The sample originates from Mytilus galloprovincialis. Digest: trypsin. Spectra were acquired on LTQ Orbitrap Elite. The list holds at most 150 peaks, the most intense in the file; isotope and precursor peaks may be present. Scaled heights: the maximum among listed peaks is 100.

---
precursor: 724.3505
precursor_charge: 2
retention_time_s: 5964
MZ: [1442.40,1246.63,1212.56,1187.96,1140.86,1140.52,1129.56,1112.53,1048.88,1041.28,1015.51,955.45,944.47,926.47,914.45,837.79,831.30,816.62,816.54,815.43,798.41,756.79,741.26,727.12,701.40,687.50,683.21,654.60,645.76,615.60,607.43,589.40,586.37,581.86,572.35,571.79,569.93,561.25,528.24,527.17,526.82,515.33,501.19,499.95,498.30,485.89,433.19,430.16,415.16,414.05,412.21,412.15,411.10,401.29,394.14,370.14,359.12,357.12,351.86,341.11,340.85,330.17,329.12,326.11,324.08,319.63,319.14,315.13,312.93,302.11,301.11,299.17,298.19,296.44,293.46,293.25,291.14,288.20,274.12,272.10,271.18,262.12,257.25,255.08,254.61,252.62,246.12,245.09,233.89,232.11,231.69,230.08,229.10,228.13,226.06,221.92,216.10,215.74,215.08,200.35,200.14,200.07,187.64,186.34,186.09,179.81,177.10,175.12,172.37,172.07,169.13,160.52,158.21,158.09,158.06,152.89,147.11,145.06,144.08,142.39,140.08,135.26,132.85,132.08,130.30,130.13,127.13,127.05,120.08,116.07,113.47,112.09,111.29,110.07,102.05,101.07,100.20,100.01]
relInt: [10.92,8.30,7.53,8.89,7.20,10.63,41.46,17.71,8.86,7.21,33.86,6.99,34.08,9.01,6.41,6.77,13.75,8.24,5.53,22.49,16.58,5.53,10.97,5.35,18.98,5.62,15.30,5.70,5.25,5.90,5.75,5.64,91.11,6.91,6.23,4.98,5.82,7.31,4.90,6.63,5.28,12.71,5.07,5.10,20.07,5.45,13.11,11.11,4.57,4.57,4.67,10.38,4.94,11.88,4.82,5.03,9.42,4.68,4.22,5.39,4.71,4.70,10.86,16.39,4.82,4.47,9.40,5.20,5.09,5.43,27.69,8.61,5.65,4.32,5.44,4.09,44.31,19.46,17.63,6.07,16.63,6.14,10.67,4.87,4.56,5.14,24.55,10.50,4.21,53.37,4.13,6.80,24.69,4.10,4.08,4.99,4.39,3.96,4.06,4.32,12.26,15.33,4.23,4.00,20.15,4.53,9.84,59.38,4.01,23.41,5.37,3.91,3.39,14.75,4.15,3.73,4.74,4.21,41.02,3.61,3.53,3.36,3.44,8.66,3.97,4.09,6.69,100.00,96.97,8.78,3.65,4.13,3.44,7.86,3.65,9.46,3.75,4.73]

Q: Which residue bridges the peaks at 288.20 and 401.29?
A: The difference is 113.09, which corresponds to leucine or isoleucine (L/I), residue mass 113.08.

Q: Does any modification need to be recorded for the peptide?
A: Yes: carbamidomethylation on the N-terminus.

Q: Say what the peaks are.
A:
175.12: y1 +R
288.20: y2 +L
401.29: y3 +I
515.33: y4 +N
586.37: y5 +A
701.40: y6 +D
815.43: y7 +N
944.47: y8 +E
1015.51: y9 +A
1129.56: y10 +N
172.07: b1 +[Carbamidomethyl]-N
319.14: b2 +F
433.19: b3 +N
158.09: y1-NH3
271.18: y2-NH3
498.30: y4-NH3
798.41: y7-NH3
926.47: y8-H2O
1112.53: y10-NH3
302.11: b2-NH3
144.08: a1
291.14: a2
186.09: NA internal
200.14: NI-CO internal
228.13: NI internal
230.08: ND internal
262.12: FN internal
299.17: ANI internal
301.11: NDA internal
315.13: NAE internal
341.11: END-H2O internal
359.12: END internal
415.16: NDAN internal
430.16: AEND internal
102.05: immonium E
112.09: immonium R-NH3
120.08: immonium F

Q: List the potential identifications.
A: [Carbamidomethyl]-NFNAENDANILR (confidence 90%)

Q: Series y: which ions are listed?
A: y1, y2, y3, y4, y5, y6, y7, y8, y9 and y10.

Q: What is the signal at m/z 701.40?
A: Assignment for m/z 701.40: y6, i.e. the last 6 residues (DANILR), charge 1+.

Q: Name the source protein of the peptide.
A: Annexin (MGAL_10B077544, A0A8B6CAA6), residues 168 to 179.